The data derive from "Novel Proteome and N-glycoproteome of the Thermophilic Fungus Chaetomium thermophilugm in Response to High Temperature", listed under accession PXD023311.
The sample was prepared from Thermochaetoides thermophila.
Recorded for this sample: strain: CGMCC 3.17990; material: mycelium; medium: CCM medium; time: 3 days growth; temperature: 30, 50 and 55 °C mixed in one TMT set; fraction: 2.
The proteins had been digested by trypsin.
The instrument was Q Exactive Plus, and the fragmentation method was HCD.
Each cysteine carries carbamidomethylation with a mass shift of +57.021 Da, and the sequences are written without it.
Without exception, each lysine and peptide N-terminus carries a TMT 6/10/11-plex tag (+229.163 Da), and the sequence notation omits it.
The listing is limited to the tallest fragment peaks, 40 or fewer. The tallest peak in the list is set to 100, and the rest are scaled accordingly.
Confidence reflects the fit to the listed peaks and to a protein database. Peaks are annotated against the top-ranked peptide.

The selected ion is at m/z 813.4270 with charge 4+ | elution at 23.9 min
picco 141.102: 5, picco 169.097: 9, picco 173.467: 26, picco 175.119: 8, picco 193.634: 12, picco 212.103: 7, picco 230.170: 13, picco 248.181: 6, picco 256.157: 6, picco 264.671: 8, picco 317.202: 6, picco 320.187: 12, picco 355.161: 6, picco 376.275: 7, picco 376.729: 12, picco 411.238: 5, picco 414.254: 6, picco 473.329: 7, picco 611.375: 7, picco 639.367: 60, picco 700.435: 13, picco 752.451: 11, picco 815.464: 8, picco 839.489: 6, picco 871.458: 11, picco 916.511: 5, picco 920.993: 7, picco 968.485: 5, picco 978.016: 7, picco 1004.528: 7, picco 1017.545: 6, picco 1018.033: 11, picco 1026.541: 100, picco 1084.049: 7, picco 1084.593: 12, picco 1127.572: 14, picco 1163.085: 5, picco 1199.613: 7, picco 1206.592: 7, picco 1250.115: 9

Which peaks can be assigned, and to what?
PA-CO internal 141.102; PA internal 169.097; y_1 175.119; PN internal 212.103; cleaved tag 230.170; b_1 317.202; b_2 414.254; a_4 611.375; b_4 639.367; y_6 700.435; b_5 752.451; y_7 815.464; b_6 839.489; y_16^2 871.458; y_8 916.511; y_17^2 920.993; y_18^2 978.016; y_19-H2O^2 1017.545; y_19-NH3^2 1018.033; y_19^2 1026.541; b_19^2 1084.049; b_9 1084.593; y_21^2 1127.572; y_22^2 1163.085; b_10 1199.613; y_24^2 1250.115

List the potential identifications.
SPPQISSASDPNVTSRPSEPATDTTPLLR
Confidence: 99%

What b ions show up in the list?
b1, b2, b4, b5, b6, b9, b10 and b19.

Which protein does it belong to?
PQ loop repeat protein (CTHT_0036560, G0S7E4, Chaetomium thermophilum), residues 296 to 324.